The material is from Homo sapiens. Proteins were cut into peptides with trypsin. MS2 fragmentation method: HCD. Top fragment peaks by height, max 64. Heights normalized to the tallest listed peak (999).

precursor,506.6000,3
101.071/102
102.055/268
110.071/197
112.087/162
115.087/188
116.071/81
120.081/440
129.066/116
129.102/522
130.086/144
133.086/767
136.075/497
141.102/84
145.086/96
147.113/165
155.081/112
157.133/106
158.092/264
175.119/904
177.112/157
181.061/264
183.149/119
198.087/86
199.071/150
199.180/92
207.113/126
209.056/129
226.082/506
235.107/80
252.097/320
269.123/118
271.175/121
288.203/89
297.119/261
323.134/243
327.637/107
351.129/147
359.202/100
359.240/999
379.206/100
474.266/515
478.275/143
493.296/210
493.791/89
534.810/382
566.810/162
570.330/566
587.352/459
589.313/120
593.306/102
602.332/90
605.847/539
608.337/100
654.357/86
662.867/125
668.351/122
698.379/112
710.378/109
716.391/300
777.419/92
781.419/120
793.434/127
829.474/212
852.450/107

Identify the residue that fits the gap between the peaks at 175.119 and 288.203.
Delta = 113.084; match: leucine or isoleucine (L/I) (residue mass 113.084).

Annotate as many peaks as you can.
y(3) (359.24), y(1) (175.12), y(5)-NH3 (570.33), y(4) (474.27), b(2)-H2O (226.08), y(5) (587.35), y(9)-CH4SO(2+) (534.81), y(6) (716.39), a(1) (102.06), y(1)-NH3 (158.09), b(3)-H2O (297.12), y(7) (829.47), y(8)(2+) (493.30), y(9)(2+) (566.81), imm(R-NH3) (112.09), y(2)-NH3 (271.18), y(6)-H2O (698.38), y(10)(2+) (602.33), y(2) (288.20)

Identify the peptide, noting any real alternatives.
1. ENAAM[+15.9949]RLELDALR - 90%

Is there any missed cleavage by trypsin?
Yes; the enzyme missed 1, after R6.